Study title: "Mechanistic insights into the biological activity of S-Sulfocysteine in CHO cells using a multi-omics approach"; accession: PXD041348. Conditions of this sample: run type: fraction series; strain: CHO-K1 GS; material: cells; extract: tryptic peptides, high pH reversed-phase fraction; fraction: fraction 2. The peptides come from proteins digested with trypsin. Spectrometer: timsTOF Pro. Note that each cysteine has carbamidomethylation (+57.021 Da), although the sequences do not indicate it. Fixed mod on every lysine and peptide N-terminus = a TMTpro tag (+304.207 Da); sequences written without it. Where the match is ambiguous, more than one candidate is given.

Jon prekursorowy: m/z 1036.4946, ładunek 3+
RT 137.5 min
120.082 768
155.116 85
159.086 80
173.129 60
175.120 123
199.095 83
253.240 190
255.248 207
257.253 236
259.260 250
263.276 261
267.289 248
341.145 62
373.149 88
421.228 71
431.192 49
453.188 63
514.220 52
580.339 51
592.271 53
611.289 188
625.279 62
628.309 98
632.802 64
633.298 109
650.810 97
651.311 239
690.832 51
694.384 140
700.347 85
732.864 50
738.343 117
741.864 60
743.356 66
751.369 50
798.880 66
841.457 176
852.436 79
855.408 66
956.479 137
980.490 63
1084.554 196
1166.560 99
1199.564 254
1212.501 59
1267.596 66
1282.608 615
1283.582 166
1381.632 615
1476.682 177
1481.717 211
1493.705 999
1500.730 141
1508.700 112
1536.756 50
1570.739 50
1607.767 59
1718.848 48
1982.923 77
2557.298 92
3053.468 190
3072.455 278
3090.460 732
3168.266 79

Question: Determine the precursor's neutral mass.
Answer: The expression (m/z − 1.00728) × 3 evaluates to 3106.462 Da.

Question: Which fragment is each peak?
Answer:
175.120: y1 +R
611.289: y4 +SWY
852.436: y6 +IQ
980.490: y7 +Q
1166.560: y9 +GE
1267.596: y10 +T
1493.705: y12 +PE
1607.767: y13 +N
580.339: b3 +GAF
694.384: b4 +N
841.457: b5 +F
956.479: b6 +D
1084.554: b7 +Q
1199.564: b8 +D
1500.730: b11 +TVT
1476.682: y12-NH3
738.343: y12-H2O^2
1282.608: b9-H2O
1283.582: b9-NH3
341.145: internal NPE
120.082: imm F

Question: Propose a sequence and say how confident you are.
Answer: {"GAFNFDQDTVTNPETGEQIQSWYR": 0.99}

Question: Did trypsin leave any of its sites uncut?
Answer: None were missed.